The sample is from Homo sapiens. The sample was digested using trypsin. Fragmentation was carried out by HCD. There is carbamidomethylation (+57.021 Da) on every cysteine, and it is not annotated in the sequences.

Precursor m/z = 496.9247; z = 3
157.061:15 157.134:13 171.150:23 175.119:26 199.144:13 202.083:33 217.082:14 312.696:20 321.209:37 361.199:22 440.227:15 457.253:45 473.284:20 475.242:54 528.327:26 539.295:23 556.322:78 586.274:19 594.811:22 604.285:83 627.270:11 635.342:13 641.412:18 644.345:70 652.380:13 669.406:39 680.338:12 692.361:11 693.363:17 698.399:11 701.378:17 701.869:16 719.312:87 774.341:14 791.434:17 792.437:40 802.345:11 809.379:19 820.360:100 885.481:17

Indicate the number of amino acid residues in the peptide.
The peptide is 12 residues long.

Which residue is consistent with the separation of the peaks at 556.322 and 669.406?
It works out to 113.084, which fits leucine or isoleucine (L/I) (residue mass 113.084).

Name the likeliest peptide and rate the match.
SNVRVITDENWR, almost certain

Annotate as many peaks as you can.
y1 175.12 | b2 202.08 | internal TD 217.08 | y2 361.20 | b4-NH3 440.23 | b4 457.25 | y3 475.24 | a5 528.33 | b5-NH3 539.30 | b5 556.32 | y4-H2O 586.27 | y9²⁺ 594.81 | y4 604.29 | y10-H2O²⁺ 635.34 | a6 641.41 | y10²⁺ 644.35 | b6-NH3 652.38 | b6 669.41 | y11-H2O²⁺ 692.36 | y5 719.31 | y6-H2O 802.35 | y6 820.36 | b8 885.48

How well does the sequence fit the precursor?
With a calculated m/z of 496.9233, the error comes to +2.8 ppm.